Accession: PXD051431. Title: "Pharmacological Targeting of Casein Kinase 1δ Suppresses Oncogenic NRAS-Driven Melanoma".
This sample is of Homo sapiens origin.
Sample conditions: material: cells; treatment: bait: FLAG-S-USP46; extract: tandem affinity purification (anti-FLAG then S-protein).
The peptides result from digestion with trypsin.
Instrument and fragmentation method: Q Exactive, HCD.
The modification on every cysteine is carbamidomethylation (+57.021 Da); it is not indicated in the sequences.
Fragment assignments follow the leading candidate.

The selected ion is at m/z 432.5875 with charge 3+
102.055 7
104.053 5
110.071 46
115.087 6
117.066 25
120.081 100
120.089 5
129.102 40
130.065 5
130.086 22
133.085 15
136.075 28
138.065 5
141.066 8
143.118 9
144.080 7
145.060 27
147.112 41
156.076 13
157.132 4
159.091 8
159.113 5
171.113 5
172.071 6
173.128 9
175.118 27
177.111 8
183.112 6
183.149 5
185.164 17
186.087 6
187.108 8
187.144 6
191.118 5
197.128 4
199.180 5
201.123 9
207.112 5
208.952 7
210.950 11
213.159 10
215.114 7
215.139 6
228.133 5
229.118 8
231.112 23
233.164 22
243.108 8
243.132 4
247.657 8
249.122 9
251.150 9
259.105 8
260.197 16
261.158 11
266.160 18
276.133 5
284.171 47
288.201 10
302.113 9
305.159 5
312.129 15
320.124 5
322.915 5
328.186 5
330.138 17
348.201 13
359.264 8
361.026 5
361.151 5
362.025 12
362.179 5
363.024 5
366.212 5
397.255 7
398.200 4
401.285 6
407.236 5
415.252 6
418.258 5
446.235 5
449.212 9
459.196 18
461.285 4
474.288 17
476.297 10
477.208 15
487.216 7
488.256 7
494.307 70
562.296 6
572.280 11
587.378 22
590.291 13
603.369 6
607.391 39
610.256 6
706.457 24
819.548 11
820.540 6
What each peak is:
ion	m/z
y1	147.112
y2	284.171
y3	397.255
y4	494.307
y4^2	247.657
y5	607.391
y6	706.457
y7	819.548
b2	145.060
b4	259.105
b5	330.138
b6	477.208
b7	590.291
y1-18	129.102
y1-17	130.086
y2-18	266.160
y4-18	476.297
b5-18	312.129
b6-18	459.196
b7-18	572.280
a2	117.066
a6	449.212
a7	562.296
int(GGG)	172.071
int(LV-28)	185.164
int(GGA)	186.087
int(LV)	213.159
int(FL-28)	233.164
int(GGGA)	243.108
int(LH)	251.150
int(FL)	261.158
int(GAF)	276.133
int(PLH)	348.201
int(LPLH)	461.285
H immonium	110.071
F immonium	120.081
Top hit: SGGGAFLVLPLHK
ID confidence: 99%
Calculated mass: 1294.7398 Da
Precursor error: +0.7 ppm
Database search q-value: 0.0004
Protein match: Coronin-1C (CORO1C, Q9ULV4)
Protein positions: 53-65
Observed mass: 1294.741 Da
Residues whose order the peaks leave open: S1-G2